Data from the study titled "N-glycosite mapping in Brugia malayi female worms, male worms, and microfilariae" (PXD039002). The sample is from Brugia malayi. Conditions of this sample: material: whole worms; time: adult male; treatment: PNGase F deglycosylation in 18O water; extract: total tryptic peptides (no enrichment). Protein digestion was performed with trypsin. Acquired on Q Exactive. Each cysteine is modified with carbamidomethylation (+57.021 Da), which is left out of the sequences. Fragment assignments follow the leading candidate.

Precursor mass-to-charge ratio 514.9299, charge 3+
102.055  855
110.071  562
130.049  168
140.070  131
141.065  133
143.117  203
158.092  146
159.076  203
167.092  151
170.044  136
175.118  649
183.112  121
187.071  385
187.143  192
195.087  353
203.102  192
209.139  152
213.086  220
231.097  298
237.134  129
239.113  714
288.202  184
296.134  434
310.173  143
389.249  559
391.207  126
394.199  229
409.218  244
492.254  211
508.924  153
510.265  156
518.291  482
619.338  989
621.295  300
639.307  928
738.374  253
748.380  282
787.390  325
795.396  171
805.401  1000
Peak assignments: 175.118: y1, 288.202: y2, 389.249: y3, 518.291: y4, 619.338: y5, 310.173: y5(2+), 748.380: y6, 805.401: y7, 239.113: b2, 296.134: b3, 409.218: b4, 510.265: b5, 639.307: b6, 738.374: b7, 795.396: b8, 158.092: y1-NH3, 787.390: y7-H2O, 394.199: y7-H2O(2+), 391.207: b4-H2O, 492.254: b5-H2O, 621.295: b6-H2O, 508.924: precursor-H2O(3+), 159.076: GE-CO internal, 167.092: HG-CO internal, 187.071: GE internal, 195.087: HG internal, 203.102: TE-CO internal, 213.086: TE-H2O internal, 231.097: TE internal, 102.055: imm E, 110.071: imm H
Assignment: THGLTEVGETETIR [confident]
Molecular formula: C64H107N19O25; Error: -0.4 ppm; Share of listed intensity explained: 90%; Cleavages seen: 12 of 13; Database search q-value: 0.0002; Neutral mass: 1541.768 Da